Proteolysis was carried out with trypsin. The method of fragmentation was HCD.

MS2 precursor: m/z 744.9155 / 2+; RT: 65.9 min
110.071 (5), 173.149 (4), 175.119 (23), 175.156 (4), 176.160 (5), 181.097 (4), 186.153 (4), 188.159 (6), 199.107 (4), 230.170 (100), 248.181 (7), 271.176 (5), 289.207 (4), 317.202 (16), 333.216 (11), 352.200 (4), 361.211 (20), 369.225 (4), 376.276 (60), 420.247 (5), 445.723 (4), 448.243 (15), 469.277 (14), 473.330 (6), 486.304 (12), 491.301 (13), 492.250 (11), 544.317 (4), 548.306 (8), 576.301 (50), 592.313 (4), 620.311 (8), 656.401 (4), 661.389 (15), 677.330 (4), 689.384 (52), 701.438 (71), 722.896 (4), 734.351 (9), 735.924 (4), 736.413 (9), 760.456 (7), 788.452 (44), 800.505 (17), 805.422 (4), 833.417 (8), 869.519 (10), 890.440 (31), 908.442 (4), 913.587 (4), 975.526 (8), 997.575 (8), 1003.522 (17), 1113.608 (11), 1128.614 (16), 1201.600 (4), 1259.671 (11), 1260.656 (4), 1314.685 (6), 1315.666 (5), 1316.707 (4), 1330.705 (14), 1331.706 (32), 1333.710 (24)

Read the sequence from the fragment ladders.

The neutral mass is 1487.816 Da for the 2+ precursor at m/z 744.9155.

y-ion ladder, read starting at the C-terminus, from H2O plus a proton (19.018):
y1 175.119: +156.101 = R
y? 486.304: +311.185 = a stretch that the mass alone does not identify
y? 656.401: +170.097 = possibly A + V, or G + L/I
y? 869.519: +213.118 = possibly G + R, or N + V
y? 997.575: +128.056 = Q
y? 1128.614: +131.039 = M
Last y ion to MH+: 360.21 = M with the terminal +229.16

b series, read from the N-terminus, starting from a proton (1.007):
b1 361.211: +360.204 = M with the terminal +229.16
b2 492.250: +131.039 = M
b3 620.311: +128.061 = Q
b4 677.330: +57.019 = G
b5 734.351: +57.021 = G
b6 833.417: +99.066 = V
b7 890.440: +57.023 = G
b8 1003.522: +113.082 = L/I

Sequence with mass gaps: [+229.1629]-MMQGGVGL[311.185]R. L = Leu or Ile.

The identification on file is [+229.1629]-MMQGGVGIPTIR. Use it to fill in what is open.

PTI weighs 311.185, for the gap of 311.185.
The whole peptide comes to 1487.816 Da, against 1487.816 measured.

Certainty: 99%
Peak annotations:
175.119: y1
230.170: intact tag
271.176: y2-NH3
333.216: a1
361.211: b1
469.277: y4-NH3
486.304: y4
492.250: b2
592.313: a3
620.311: b3
656.401: y6
677.330: b4
734.351: b5
805.422: a6
833.417: b6
869.519: y9
890.440: b7
975.526: a8
997.575: y10
1003.522: b8
1128.614: y11
Likely also present: [+229.1629]-SMQIVPLDK[+229.1629], charge 2, m/z 744.95; its peaks: y1 376.276, b2 448.243, y2 491.301, b3 576.301, b4 689.384, y4 701.438, b5 788.452, y5 800.505, y6 913.587, b8 1113.608